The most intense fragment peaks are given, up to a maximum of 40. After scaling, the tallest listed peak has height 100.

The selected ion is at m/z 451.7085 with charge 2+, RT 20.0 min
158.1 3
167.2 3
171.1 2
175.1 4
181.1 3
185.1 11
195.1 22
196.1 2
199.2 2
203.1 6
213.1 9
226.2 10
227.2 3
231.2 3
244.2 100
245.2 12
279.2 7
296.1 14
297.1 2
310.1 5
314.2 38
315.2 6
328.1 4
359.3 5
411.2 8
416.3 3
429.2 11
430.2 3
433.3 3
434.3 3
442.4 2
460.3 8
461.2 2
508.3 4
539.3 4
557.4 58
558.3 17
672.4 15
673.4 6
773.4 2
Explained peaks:
244.2	y2
359.3	y3
460.3	y4
557.4	y5
279.2	y5++
672.4	y6
773.4	y7
231.2	b2
226.2	y2-H2O
442.4	y4-H2O
539.3	y5-H2O
213.1	b2-H2O
328.1	b3-H2O
203.1	a2
461.2	y4 M+1
558.3	y5 M+1
673.4	y6 M+1
Candidate: ETDPTDPK
Confidence in the match: 99%
Formula: C37H59N9O17; Theoretical neutral mass: 901.4029 Da; Share of listed intensity explained: 60%; Stretches of unproven order: P7-K8

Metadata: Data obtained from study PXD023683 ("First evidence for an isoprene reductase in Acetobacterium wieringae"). Peptides were produced with trypsin as the protease. The spectra come from Orbitrap Fusion Lumos, and fragmentation was by HCD. Fragment masses are of low resolution, good to about 0.5 m/z.